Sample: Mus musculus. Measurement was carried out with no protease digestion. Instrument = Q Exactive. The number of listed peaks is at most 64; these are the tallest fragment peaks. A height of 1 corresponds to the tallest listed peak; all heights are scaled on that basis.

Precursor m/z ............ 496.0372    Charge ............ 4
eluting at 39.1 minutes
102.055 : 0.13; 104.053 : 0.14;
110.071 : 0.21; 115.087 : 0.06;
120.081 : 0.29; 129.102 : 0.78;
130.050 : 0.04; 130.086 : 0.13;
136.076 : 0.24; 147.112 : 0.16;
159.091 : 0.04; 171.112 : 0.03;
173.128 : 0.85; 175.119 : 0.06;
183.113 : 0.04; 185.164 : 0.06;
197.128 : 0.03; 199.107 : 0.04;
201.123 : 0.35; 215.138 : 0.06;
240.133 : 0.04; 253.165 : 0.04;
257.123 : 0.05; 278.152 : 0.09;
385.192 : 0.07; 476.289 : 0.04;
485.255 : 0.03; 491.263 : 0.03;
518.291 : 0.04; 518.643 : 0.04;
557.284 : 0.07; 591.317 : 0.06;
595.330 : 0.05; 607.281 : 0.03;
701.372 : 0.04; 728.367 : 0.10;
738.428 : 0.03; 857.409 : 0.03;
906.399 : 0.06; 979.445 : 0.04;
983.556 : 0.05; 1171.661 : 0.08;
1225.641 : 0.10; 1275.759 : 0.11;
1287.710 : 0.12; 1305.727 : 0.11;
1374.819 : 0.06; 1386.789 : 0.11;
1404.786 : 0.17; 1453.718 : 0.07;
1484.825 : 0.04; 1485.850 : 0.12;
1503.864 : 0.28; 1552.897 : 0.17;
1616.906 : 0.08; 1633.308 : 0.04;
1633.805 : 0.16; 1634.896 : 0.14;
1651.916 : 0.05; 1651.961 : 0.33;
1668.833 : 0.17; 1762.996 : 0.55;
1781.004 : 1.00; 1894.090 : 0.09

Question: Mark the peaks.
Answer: 147.112 = y_1, 278.152 = y_2, 476.289 = y_4, 591.317 = y_5, 728.367 = y_6, 857.409 = y_7, 1552.897 = y_13, 1651.961 = y_14, 1781.004 = y_15, 1894.090 = y_16, 201.123 = b_2, 129.102 = y_1-H2O, 130.086 = y_1-NH3, 1762.996 = y_15-H2O, 183.113 = b_2-H2O, 173.128 = a_2, 171.112 = internal GI, 102.055 = Imm-E, 104.053 = Imm-M, 110.071 = Imm-H

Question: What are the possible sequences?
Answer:
- SLEVGIRKKIEHDVVMK (prob. 99%)

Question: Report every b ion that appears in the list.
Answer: b2.

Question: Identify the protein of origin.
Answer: Leydig cell tumor 10 kDa protein homolog (D8Ertd738e, Q8R1F0), residues 49 to 65.

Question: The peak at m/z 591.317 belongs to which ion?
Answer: Assignment for m/z 591.317: y_5, i.e. the last 5 residues (DVVMK), charge 1+.